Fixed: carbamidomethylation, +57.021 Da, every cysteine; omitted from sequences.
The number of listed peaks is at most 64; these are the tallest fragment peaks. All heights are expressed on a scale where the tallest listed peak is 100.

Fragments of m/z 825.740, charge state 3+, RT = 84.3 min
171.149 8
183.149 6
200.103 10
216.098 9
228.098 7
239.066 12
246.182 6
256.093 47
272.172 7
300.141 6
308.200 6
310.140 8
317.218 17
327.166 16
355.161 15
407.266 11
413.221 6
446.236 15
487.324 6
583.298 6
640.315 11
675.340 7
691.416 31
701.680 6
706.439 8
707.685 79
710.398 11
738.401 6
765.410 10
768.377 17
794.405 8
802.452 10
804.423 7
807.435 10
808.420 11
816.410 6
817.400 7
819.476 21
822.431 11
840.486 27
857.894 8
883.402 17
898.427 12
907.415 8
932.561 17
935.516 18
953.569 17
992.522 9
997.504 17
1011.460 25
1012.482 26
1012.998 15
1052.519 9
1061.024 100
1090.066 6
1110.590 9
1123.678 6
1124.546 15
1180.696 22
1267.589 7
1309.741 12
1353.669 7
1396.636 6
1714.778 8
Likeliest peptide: VVGIHMQGIGCDEM[Oxidation]LQGFAVAVK
Match confidence: 0.90
PTMs: oxidation on M14
Matched intensity: 19%
Backbone bonds with an ion: 11 of 22
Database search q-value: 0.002
Protein match: Glutathione reductase, mitochondrial (Gsr, P47791)
Species: Mus musculus
Observed mass: 2474.198 Da
Interpreted peaks:
- 171.149: a2
- 246.182: y2
- 317.218: y3
- 487.324: y5
- 691.416: y7
- 765.410: b7
- 802.452: y8-NH3
- 804.423: b8-H2O
- 819.476: y8
- 822.431: b8
- 932.561: y9
- 935.516: b9
- 1267.589: b12
- 1396.636: b13

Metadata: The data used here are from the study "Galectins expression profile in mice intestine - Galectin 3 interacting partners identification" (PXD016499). The sample analysed here came from Mus musculus. Recorded for this sample: strain: C57BL/6; material: jejunum enterocytes. Proteins were digested with trypsin. Fragment ions were generated by HCD.